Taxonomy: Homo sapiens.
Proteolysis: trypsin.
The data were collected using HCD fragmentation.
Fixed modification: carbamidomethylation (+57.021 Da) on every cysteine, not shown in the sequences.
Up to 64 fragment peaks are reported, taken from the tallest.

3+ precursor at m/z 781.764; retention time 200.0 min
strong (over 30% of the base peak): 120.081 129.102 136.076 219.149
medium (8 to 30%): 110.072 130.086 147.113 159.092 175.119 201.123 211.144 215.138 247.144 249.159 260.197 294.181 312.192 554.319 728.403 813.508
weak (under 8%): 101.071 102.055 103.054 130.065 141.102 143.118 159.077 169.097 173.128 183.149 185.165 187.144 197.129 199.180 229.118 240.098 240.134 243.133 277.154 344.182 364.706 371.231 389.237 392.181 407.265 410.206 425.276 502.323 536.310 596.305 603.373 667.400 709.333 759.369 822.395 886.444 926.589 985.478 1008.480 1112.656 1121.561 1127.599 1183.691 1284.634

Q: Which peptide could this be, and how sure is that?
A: FVYLDEKQHAWLPLTIEIK (secure, 99%)

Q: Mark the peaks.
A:
147.113: y1
260.197: y2
389.237: y3
502.323: y4
603.373: y5
813.508: y7
926.589: y8
1112.656: y9
1183.691: y10
247.144: b2
410.206: b3
129.102: y1-H2O
130.086: y1-NH3
371.231: y3-H2O
219.149: a2
183.149: int. LP-CO
187.144: int. LT-CO
197.129: int. LT-H2O
201.123: int. LD-CO
211.144: int. LP
215.138: int. LT
229.118: int. LD
243.133: int. IE
249.159: int. YL-CO
277.154: int. YL
294.181: int. PLT-H2O
312.192: int. PLT
344.182: int. TIE
392.181: int. YLD
425.276: int. LPLT
554.319: int. PLTIE
667.400: int. PLTIEI
101.071: Q immonium
102.055: E immonium
110.072: H immonium
120.081: F immonium
136.076: Y immonium
159.092: W immonium